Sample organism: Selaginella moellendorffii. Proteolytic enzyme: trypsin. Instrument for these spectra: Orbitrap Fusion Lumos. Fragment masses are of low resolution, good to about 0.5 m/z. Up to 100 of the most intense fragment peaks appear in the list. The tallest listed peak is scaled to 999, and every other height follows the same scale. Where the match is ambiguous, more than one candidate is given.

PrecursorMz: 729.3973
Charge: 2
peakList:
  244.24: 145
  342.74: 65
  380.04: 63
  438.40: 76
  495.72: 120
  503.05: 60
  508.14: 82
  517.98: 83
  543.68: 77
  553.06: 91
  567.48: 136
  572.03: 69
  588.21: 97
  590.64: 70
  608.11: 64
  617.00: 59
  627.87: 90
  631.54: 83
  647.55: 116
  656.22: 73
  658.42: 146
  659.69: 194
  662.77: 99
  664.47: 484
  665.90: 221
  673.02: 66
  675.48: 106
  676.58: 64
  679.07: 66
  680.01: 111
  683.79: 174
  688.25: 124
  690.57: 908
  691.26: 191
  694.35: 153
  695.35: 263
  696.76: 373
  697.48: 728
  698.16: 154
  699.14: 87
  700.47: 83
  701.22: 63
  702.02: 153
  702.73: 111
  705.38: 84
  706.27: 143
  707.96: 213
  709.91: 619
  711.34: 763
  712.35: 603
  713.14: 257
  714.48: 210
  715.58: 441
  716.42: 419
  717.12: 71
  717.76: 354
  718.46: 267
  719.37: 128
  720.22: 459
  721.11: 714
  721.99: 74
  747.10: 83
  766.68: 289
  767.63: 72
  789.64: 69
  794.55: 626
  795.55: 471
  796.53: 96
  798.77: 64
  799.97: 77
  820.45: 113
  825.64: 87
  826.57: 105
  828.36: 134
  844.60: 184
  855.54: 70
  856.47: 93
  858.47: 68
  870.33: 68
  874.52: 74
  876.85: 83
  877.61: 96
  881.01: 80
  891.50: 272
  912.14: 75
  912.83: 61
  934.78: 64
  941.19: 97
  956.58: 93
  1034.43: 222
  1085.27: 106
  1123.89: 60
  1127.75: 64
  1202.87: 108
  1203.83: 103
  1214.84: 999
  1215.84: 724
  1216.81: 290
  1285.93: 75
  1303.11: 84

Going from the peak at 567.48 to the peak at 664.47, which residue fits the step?
Subtraction gives 96.99, which matches the residue mass of proline (P) (97.05).

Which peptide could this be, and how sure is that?
RVPAQNQPPPEPK 99%

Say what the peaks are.
1214.84 -> b11, 1215.84 -> b11+i, 794.55 -> b7, 664.47 -> y6, 720.22 -> prec-H2O²⁺, 891.50 -> b8, 1034.43 -> y9, 244.24 -> y2, 567.48 -> y5, 1202.87 -> y11, 1203.83 -> y11+i, 517.98 -> y9²⁺, 874.52 -> b8-NH3

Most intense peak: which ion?
At m/z 1214.84 the ion is b11, which denotes the first 11 residues (RVPAQNQPPPE), charge 1+.

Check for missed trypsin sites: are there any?
Count: 1. Location: after R1.

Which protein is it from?
Tetraspanin family protein (SELMODRAFT_172827, D8RMW5), residues 264 to 276.